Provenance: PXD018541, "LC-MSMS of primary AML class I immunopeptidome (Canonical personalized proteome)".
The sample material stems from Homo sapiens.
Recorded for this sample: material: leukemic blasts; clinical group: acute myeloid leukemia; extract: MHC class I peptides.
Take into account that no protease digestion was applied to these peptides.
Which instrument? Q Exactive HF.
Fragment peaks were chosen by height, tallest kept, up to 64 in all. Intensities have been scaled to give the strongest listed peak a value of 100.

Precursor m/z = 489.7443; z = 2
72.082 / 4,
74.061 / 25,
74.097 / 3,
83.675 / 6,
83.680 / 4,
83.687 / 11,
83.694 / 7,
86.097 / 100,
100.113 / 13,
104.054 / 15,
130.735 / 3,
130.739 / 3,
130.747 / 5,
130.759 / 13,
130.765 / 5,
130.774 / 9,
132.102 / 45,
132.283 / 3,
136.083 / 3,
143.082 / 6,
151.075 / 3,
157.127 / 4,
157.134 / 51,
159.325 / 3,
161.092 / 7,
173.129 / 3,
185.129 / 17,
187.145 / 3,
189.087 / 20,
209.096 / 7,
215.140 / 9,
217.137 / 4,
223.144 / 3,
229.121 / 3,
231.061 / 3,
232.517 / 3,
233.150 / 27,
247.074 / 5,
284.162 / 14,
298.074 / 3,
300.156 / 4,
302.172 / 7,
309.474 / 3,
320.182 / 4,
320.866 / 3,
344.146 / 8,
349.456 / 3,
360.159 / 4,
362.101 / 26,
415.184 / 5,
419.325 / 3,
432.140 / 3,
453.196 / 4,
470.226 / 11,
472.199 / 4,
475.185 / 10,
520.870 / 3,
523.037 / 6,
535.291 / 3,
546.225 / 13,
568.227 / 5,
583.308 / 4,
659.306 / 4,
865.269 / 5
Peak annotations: 132.102 [y1], 233.150 [y2], 320.182 [y3], 185.129 [b2], 300.156 [b3], 415.184 [b4], 546.225 [b5], 659.306 [b6], 215.140 [y2-H2O], 302.172 [y3-H2O], 157.134 [a2], 161.092 [ST-CO internal], 189.087 [ST internal], 229.121 [LD internal], 231.061 [DD internal], 247.074 [DM internal], 344.146 [LDD internal], 360.159 [DMI internal], 362.101 [DDM internal], 475.185 [LDDM internal], 74.061 [imm. T], 86.097 [imm. L/I], 104.054 [imm. M]
What it could be: {"ALDDMISTL": "99%"}
Mods: none
Mass error: +0.1 ppm
Explained intensity: 67%
Cleavages seen: 7 of 8
Protein match: T-complex protein 1 subunit gamma (CCT3, P49368)
Organism: Homo sapiens
Order taken from the database: A1-L2